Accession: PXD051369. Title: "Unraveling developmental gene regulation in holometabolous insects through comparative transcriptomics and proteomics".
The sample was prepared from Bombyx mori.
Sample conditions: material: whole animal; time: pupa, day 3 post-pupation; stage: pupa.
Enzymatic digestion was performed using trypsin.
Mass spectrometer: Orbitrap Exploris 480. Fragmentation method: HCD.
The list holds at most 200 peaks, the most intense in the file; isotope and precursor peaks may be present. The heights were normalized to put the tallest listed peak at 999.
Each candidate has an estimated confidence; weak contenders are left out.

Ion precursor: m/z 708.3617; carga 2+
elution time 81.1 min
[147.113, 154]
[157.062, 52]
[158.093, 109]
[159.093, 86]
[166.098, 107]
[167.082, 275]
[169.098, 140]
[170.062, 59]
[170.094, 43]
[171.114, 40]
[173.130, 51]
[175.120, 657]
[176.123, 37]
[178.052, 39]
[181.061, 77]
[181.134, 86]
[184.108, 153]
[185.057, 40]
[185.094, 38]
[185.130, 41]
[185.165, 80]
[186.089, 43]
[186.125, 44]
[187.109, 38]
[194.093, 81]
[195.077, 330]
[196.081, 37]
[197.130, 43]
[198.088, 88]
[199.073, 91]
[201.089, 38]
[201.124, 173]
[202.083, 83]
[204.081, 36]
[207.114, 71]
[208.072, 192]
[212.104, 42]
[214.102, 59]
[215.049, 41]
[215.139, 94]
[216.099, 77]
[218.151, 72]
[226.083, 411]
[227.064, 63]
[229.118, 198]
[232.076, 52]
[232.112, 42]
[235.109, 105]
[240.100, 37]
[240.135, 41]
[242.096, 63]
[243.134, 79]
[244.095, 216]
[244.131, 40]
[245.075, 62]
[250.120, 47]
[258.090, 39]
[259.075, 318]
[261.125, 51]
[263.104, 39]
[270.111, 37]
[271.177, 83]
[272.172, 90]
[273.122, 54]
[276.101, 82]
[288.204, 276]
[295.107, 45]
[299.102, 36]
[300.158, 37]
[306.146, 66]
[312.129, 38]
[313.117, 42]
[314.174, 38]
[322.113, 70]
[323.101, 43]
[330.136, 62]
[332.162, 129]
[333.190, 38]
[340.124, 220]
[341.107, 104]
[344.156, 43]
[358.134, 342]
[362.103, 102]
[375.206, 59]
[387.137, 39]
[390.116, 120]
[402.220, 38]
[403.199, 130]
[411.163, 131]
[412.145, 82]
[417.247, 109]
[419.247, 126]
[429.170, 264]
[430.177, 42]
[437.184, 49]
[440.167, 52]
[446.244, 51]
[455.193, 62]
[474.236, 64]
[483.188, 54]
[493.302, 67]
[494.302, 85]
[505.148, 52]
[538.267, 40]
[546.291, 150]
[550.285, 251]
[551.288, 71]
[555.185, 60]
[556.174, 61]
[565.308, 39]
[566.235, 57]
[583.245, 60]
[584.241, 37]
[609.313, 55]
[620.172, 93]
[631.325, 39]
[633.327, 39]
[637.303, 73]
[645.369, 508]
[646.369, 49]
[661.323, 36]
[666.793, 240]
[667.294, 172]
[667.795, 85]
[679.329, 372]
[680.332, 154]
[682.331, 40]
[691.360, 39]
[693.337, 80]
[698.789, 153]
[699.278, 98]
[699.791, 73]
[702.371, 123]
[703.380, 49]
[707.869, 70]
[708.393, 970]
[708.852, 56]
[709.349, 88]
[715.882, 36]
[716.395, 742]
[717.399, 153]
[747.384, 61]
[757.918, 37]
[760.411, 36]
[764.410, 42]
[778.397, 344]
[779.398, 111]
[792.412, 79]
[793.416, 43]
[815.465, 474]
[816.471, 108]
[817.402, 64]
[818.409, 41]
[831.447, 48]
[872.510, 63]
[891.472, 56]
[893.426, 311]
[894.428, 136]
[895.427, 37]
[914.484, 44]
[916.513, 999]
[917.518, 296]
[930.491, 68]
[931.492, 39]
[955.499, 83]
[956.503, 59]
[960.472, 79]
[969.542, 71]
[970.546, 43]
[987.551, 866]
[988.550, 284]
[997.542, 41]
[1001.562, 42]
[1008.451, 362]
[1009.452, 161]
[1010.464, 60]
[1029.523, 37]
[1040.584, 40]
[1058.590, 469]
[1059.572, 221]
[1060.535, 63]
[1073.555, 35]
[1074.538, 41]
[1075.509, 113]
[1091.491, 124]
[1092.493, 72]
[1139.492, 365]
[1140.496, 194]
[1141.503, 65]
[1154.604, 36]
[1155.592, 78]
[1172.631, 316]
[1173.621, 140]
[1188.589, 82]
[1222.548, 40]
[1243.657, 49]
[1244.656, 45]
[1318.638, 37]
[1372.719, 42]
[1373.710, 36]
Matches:
  [+42.0106]-NSNAATVAVEELR	0.65
Neutral mass: 1414.709 Da
Ion assignments:
b(1): 157.062
y(1)-NH3: 158.093
int(VA): 171.114
int(TV-CO): 173.130
y(1): 175.120
y(1) iso1: 176.123
int(NA): 186.089
int(TV): 201.124
int(SN): 202.083
int(EL-CO): 215.139
a(2): 216.099
b(2)-H2O: 226.083
b(2)-NH3: 227.064
int(VE): 229.118
int(EL): 243.134
b(2): 244.095
int(AAT): 244.131
y(2)-NH3: 271.177
int(SNA): 273.122
y(2): 288.204
int(AVE): 300.158
b(3)-H2O: 340.124
b(3)-NH3: 341.107
int(SNAA): 344.156
b(3): 358.134
b(4)-H2O: 411.163
b(4)-NH3: 412.145
y(3): 417.247
b(4): 429.170
b(4) iso1: 430.177
b(5)-NH3: 483.188
y(4): 546.291
b(6)-H2O: 583.245
y(6): 716.395
y(6) iso1: 717.399
y(7): 815.465
y(7) iso1: 816.471
y(8): 916.513
y(8) iso1: 917.518
y(9)-H2O: 969.542
y(9)-H2O iso1: 970.546
y(9): 987.551
y(9) iso1: 988.550
y(10)-H2O: 1040.584
y(10): 1058.590
y(11): 1172.631